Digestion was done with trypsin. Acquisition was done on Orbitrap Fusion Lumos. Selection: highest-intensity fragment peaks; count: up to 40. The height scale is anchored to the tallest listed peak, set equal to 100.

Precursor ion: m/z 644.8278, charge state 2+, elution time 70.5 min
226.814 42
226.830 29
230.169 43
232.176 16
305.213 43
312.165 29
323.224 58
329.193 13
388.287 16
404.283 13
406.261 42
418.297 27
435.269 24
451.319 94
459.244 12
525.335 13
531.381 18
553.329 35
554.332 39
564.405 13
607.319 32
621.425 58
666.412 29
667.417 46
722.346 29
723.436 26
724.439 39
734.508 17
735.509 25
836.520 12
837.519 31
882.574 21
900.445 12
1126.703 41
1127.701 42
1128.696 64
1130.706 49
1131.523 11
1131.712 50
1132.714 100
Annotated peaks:
305.213 cleaved tag
435.269 y(3)
607.319 y(5)
722.346 y(6)
Proposed peptide: [+304.2071]-FN[+0.9840]DGDFLR (50%); anything else (50%)
Neutral mass: 1287.641 Da